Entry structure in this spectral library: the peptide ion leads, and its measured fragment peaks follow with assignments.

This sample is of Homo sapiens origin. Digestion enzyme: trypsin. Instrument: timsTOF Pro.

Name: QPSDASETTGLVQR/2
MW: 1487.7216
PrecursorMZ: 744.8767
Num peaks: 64
297.152 5
303.180 5 y2
313.154 4 b3
347.136 4
393.143 6
402.248 12 y3
410.176 14
410.246 5
411.156 38 b4-NH3
464.180 4
465.207 6
482.187 13 b5-NH3
482.240 18
483.197 6
484.189 5
493.202 14
499.266 4
510.235 33
511.231 6
527.261 7
533.206 4
534.206 4
541.224 4
552.242 5
569.220 5 b6-NH3
572.352 22 y5
623.332 14
623.808 4 y12-NH3^2
624.320 6
633.321 4
640.341 18
663.289 8
673.402 16 y6
680.250 7
680.300 11
680.831 6 y13^2
681.344 4
687.306 4
704.371 13
704.886 4
711.375 5
727.355 8
727.857 13
735.864 93 parent-H2O^2
736.366 100 parent-NH3^2
737.334 4
774.445 23 y7
786.400 7
793.391 6
793.416 4
848.119 4
850.408 51
850.430 5
852.398 8
899.503 6
903.487 23 y8
963.492 37
972.516 7 y9-H2O
974.495 6
990.520 27 y9
1061.555 10 y10
1176.580 8 y11
1263.624 7 y12
1264.606 5
ID confidence: secure, 99%

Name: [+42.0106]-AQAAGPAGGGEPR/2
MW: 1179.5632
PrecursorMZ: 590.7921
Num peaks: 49
187.070 9 internal GE
242.114 9 b2
243.074 3
272.172 19 y2
281.169 11
301.116 9 internal GGGE
313.152 16 b3
324.170 7
352.162 11
382.171 6
398.163 7
399.202 12 y9^2
425.189 7
429.182 5
469.203 8 internal PAGGGE
472.191 1
498.237 7 y5-NH3
515.271 4
572.286 6 y6
573.291 10
643.281 1
643.312 16 y7
680.364 5
740.348 6
740.370 59 y8
741.364 24
742.381 7
754.365 10
763.349 10 b10-NH3
780.448 5
781.366 6
797.366 6
797.389 100 y9
799.387 8
855.432 5
868.420 45 y10
868.437 9
868.478 5
868.515 7
870.444 3
939.392 4
939.445 7
939.474 3 y11
940.464 19
940.491 7
941.479 6
1051.480 9
1052.505 4
1084.546 3
ID confidence: secure, 99%